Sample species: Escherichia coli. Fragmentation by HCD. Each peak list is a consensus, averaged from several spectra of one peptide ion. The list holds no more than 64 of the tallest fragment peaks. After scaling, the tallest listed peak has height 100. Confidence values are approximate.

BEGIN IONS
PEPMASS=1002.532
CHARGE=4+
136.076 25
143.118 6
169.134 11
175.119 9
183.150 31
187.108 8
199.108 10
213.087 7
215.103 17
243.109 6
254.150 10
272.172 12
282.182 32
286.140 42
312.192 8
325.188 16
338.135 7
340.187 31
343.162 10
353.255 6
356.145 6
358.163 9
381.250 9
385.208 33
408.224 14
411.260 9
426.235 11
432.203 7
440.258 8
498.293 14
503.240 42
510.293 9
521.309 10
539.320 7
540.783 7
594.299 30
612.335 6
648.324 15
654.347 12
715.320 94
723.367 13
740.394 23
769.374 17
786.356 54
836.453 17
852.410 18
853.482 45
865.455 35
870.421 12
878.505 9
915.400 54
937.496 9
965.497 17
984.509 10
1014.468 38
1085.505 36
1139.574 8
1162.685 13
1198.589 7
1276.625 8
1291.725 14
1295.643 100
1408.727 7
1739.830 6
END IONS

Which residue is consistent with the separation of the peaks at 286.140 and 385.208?
Between the peaks lies a gap of 99.068, matching valine (V), for which the residue mass is 99.068.

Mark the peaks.
175.12 y1
187.11 a2
213.09 PD internal
215.10 b2
243.11 NQ internal
254.15 PVG internal
272.17 y2
282.18 PIA internal
286.14 b3
312.19 TLP internal
325.19 PVGA internal
338.14 EPE-H2O internal
340.19 PEI internal
356.15 EPE internal
358.16 y6²⁺
381.25 PIAV internal
385.21 b4
426.24 PVGAT internal
432.20 y3
498.29 b5
503.24 y4
510.29 PIAVE internal
539.32 PVGATI internal
612.34 b6
648.32 y12²⁺
715.32 y6
723.37 b7-NH3
740.39 b7
786.36 y7
836.45 b8-NH3
853.48 b8
870.42 y16²⁺
915.40 y8
1014.47 y9
1085.51 y10
1139.57 y22²⁺
1162.69 b11
1198.59 y11
1291.73 b12
1295.64 y12
1408.73 y13
1739.83 y16

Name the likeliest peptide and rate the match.
DVAVLNQLPLVEPEIVPVGATIDDTLPIAVEAPDAC[Carbamidomethyl]PR
Estimated probability: 99%

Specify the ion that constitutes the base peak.
The peak at m/z 1295.643 belongs to y12, i.e. the last 12 residues (PIAVEAPDACPR), charge 1+.

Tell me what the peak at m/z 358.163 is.
Assignment for m/z 358.163: y6²⁺, i.e. the last 6 residues (PDACPR), charge 2+.